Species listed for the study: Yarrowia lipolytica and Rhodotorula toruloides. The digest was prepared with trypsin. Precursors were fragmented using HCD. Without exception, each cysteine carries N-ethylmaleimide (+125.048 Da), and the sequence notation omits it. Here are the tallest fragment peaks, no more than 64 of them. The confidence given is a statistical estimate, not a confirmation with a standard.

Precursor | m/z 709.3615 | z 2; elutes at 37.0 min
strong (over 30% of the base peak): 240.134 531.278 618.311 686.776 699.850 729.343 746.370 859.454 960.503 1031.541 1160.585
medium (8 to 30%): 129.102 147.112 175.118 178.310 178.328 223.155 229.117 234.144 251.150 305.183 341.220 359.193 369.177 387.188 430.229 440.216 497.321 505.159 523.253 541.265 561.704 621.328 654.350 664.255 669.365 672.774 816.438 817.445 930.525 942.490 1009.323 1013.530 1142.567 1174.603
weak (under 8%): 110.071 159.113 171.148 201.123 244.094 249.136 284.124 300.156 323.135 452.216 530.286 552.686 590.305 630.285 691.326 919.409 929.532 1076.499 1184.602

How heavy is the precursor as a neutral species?
1416.708 Da, the result of (m/z minus 1.00728) times 2.

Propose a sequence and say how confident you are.
ASVEATLQSPEASK
P(correct): 99%

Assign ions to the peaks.
129.10	y1-H2O
147.11	y1
201.12	int VE-CO
229.12	int VE
234.14	y2
240.13	b3-H2O
300.16	int VEA
305.18	y3
359.19	a4
369.18	b4-H2O
387.19	b4
430.23	y8^2+
440.22	b5-H2O
531.28	y5
541.27	b6-H2O
618.31	y6
621.33	y12-H2O^2+
654.35	b7-H2O
729.34	y7-NH3
746.37	y7
859.45	y8
942.49	y9-H2O
960.50	y9
1013.53	y10-H2O
1031.54	y10
1142.57	y11-H2O
1160.59	y11

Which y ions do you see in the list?
y1, y2, y3, y5, y6, y7, y8, y9, y10 and y11.

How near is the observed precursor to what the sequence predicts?
The m/z should be 709.3621 in theory, so the error is -0.8 ppm.

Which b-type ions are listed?
b4.